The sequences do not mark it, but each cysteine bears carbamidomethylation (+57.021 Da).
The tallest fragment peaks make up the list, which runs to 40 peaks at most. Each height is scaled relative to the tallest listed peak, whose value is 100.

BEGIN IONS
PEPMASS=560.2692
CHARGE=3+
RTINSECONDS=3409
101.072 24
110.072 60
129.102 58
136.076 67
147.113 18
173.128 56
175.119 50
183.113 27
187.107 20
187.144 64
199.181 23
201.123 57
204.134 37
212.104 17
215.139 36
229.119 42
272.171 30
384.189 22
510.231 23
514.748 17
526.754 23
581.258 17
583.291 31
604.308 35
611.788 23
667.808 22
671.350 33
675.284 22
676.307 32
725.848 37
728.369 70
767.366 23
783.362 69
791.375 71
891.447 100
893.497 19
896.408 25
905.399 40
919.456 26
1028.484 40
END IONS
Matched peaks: 101.072 [imm. Q], 110.072 [imm. H], 136.076 [imm. Y], 175.119 [y1], 201.123 [a2], 229.119 [b2], 514.748 [y9++], 611.788 [y11++], 667.808 [y12-NH3++], 671.350 [y6], 676.307 [y12++], 725.848 [y13++], 728.369 [y7], 783.362 [y14++], 891.447 [y8], 1028.484 [y9]
Rank 1: IDVEGHHYGPSSPQR
Confidence: firm, 99%
Other possibilities: -
Chemical formula: C72H107N23O24
Explained intensity: 49%
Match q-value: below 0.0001
Protein match: Glycerophosphocholine cholinephosphodiesterase ENPP6 (Enpp6, Q8BGN3)
Precursor neutral mass: 1677.786 Da
Order not shown by the fragments: G5-H6, P10-Q14

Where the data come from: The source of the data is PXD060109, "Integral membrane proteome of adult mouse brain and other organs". The origin of the sample is Mus musculus. Sample conditions: genotype: wild type; material: forebrain; extract: integral membrane fraction (carbonate-extracted); time: adult. Enzyme: trypsin.